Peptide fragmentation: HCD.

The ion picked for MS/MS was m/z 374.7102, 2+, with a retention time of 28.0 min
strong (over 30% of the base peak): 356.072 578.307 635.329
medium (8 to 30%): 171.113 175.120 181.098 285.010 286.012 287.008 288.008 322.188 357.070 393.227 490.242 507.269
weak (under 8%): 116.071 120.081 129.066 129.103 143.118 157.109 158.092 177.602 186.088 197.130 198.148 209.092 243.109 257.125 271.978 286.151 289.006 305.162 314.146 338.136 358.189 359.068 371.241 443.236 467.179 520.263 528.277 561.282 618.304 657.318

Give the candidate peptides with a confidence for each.
LGANAFR
Confidence in the match: confident, 99%
Other candidates: none

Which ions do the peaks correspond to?
120.081 -> Imm-F, 129.066 -> internal GA, 143.118 -> a2, 157.109 -> y1-H2O, 158.092 -> y1-NH3, 171.113 -> b2, 175.120 -> y1, 186.088 -> internal AN, 243.109 -> internal GAN, 257.125 -> internal ANA, 305.162 -> y2-NH3, 314.146 -> internal GANA, 322.188 -> y2, 393.227 -> y3, 490.242 -> y4-NH3, 507.269 -> y4, 561.282 -> y5-NH3, 578.307 -> y5, 618.304 -> y6-NH3, 635.329 -> y6

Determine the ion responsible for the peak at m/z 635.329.
m/z 635.329 is assigned as y6, that is, the last 6 residues (GANAFR), charge 1+.

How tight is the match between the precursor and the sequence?
m/z (calc) = 374.7087; error = +4.1 ppm.

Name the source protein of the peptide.
Beta-glucuronidase (GUSB, P08236), residues 376 to 382.

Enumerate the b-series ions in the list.
b2.